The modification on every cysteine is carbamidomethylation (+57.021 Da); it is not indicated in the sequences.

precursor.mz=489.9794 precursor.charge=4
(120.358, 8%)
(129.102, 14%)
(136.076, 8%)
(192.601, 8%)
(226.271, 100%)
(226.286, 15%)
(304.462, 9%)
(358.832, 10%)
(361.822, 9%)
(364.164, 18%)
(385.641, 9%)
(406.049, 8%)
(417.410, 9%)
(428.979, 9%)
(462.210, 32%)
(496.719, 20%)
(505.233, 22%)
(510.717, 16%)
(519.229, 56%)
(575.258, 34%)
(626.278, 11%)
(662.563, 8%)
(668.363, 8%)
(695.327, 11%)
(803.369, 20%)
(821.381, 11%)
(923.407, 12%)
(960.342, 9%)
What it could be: {"TGVHHYGGNNVDLGTACGK": "high"}
PTMs: only the fixed ones
Calculated monoisotopic mass: 1955.8908 Da
Error: -1.2 ppm
Matched intensity: 48%
Source protein: Ribosomal protein eL8/eL30/eS12/Gadd45 domain-containing protein (CHLRE_10g420750v5, A8ICT1)
Protein's organism: Chlamydomonas reinhardtii
Observed mass: 1955.888 Da
Order not fixed by the main ion series: T1-Y6, G7-N9, L13-A16, C17-K19
Ion assignments:
364.16,y_3
821.38,y_8
695.33,b_6
923.41,b_9
462.21,b_9++
519.23,b_10++
626.28,b_12++
129.10,y_1-H2O
575.26,y_6-H2O
803.37,y_8-H2O
510.72,b_10-NH3++
136.08,Y immonium

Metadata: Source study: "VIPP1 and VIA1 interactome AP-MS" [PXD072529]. The study's record names Synechocystis sp. PCC 6803 and Chlamydomonas reinhardtii. Conditions of this sample: extract: co-immunoprecipitation eluate, in-gel trypsin digest. The peptides come from proteins digested with trypsin. Method used for fragmentation: HCD.